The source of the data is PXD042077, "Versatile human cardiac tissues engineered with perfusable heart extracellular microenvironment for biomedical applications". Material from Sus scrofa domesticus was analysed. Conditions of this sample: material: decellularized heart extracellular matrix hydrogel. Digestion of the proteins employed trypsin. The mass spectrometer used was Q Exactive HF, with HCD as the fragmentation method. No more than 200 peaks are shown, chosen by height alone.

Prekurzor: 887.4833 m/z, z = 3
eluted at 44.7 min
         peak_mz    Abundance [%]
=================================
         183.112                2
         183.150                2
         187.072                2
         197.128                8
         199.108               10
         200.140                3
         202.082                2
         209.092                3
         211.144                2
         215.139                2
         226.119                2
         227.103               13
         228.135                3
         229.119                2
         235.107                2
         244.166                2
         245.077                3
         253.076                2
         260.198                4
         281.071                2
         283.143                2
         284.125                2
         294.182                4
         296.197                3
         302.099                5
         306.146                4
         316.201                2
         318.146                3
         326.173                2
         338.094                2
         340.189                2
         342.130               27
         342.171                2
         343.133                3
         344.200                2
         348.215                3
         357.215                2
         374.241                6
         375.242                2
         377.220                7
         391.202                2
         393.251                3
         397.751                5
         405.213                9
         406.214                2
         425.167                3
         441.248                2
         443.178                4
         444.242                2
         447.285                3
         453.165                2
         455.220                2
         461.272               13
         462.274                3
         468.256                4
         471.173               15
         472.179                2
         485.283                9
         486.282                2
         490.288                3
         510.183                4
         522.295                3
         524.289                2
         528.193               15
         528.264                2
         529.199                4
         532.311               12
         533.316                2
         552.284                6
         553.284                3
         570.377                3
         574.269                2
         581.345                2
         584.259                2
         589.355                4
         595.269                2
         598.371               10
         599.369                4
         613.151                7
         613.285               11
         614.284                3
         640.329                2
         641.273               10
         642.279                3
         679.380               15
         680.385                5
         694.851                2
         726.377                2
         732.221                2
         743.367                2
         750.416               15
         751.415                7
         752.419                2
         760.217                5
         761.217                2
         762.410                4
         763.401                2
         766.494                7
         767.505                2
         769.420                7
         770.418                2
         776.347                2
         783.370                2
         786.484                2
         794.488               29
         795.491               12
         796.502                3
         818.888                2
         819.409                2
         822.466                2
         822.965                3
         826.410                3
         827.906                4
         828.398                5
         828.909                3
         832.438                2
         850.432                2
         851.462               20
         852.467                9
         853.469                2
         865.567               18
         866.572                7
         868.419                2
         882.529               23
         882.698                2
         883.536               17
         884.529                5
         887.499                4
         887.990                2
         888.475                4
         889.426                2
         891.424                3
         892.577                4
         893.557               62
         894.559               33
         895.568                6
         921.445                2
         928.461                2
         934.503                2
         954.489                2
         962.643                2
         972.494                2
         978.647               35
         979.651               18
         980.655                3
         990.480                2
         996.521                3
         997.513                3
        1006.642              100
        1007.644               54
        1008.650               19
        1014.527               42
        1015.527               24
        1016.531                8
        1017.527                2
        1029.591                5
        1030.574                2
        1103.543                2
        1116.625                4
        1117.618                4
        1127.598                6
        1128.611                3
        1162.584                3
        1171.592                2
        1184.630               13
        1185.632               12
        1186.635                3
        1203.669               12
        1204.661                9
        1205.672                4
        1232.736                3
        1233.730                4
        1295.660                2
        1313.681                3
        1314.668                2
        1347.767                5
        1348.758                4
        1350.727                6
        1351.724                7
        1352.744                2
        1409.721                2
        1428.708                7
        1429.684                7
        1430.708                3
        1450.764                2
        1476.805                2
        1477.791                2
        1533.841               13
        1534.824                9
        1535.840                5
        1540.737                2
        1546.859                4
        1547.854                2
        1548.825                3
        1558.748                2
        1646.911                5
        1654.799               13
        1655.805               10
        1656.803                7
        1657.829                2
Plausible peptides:
  (+57.02)-ASLRIPVVLPEDEGIYTAFASNIK | 70%
Measured neutral mass: 2659.428 Da
Fragment annotation: 183.150 is int IP-CO, 187.072 is int EG, 197.128 is int PV, 199.108 is int PE-CO, 200.140 is int NI-CO, 202.082 is int SN, 209.092 is int PE-H2O, 211.144 is int IP, 227.103 is int PE, 228.135 is int NI, 245.077 is int ED, 260.198 is y2, 296.197 is int PVV, 302.099 is int DEG, 306.146 is int FAS, 340.189 is y6(2+), 342.130 is int PED, 343.133 is int PED M+1, 348.215 is b6(2+), 357.215 is y3-NH3, 374.241 is y3, 375.242 is y3 M+1, 391.202 is int TAFA, 397.751 is b7(2+), 444.242 is y4-NH3, 447.285 is b8(2+), 461.272 is y4, 462.274 is y4 M+1, 468.256 is b4-NH3, 471.173 is int PEDE, 472.179 is int PEDE M+1, 485.283 is b4, 486.282 is b4 M+1, 528.193 is int PEDEG, 529.199 is int PEDEG M+1, 532.311 is y5, 533.316 is y5 M+1, 570.377 is a5, 581.345 is b5-NH3, 598.371 is b5, 599.369 is b5 M+1, 679.380 is y6, 680.385 is y6 M+1, 750.416 is y7, 751.415 is y7 M+1, 752.419 is y7 M+2, 766.494 is a7, 794.488 is b7, 795.491 is b7 M+1, 796.502 is b7 M+2, 818.888 is y15-H2O(2+), 827.906 is y15(2+), 851.462 is y8, 852.467 is y8 M+1, 853.469 is y8 M+2, 865.567 is a8, 866.572 is a8 M+1, 893.557 is b8, 894.559 is b8 M+1, 895.568 is b8 M+2, 978.647 is a9, 979.651 is a9 M+1, 980.655 is a9 M+2, 996.521 is y9-H2O, 1006.642 is b9, 1007.644 is b9 M+1, 1008.650 is b9 M+2, 1014.527 is y9, 1015.527 is y9 M+1, 1016.531 is y9 M+2, 1017.527 is y9 M+3, 1127.598 is y10, 1128.611 is y10 M+1, 1184.630 is y11, 1185.632 is y11 M+1, 1186.635 is y11 M+2, 1232.736 is b11, 1233.730 is b11 M+1, 1295.660 is y12-H2O, 1313.681 is y12, 1347.767 is b12, 1428.708 is y13, 1476.805 is b13, 1533.841 is b14, 1540.737 is y14-NH3, 1646.911 is b15, 1654.799 is y15, 1655.805 is y15 M+1, 1656.803 is y15 M+2